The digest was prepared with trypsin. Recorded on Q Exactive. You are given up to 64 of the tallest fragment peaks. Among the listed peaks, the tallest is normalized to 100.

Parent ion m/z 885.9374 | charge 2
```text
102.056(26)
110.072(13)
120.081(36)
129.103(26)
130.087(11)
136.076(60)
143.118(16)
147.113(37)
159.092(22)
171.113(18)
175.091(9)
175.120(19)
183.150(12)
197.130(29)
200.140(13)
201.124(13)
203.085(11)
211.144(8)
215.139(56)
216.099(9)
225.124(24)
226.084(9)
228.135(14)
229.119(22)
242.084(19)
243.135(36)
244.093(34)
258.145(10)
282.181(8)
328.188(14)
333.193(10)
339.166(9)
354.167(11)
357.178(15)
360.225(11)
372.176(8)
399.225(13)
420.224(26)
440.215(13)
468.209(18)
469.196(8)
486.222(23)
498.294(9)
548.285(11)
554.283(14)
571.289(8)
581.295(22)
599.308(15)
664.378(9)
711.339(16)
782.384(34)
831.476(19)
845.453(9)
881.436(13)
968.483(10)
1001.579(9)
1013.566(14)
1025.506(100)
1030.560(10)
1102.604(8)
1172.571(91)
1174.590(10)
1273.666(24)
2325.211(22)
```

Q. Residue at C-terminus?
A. Residue: lysine (K).

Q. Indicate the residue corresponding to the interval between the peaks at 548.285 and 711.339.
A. Taking the difference yields 163.054, in agreement with tyrosine (Y), residue mass 163.063.

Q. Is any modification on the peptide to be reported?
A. The answer is no.

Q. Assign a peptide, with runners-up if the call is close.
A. ELENLFGSVAYQSWK - firm

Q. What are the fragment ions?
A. 102.06 -> a1 | 120.08 -> F immonium | 129.10 -> y1-18 | 130.09 -> y1-17 | 136.08 -> Y immonium | 143.12 -> int. VA-28 | 147.11 -> y1 | 159.09 -> W immonium | 171.11 -> int. VA | 200.14 -> int. NL-28 | 215.14 -> a2 | 216.10 -> int. QS | 225.12 -> b2-18 | 226.08 -> int. EN-18 | 228.14 -> int. NL | 243.14 -> b2 | 244.09 -> int. EN | 258.15 -> int. SVA | 333.19 -> y2 | 339.17 -> int. LEN-18 | 354.17 -> b3-18 | 357.18 -> int. LEN | 372.18 -> b3 | 420.22 -> y3 | 468.21 -> b4-18 | 469.20 -> b4-17 | 486.22 -> b4 | 548.29 -> y4 | 581.30 -> b5-18 | 599.31 -> b5 | 711.34 -> y5 | 782.38 -> y6 | 968.48 -> y8 | 1025.51 -> y9 | 1172.57 -> y10

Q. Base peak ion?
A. m/z 1025.506 is assigned as y9, that is, the last 9 residues (GSVAYQSWK), charge 1+.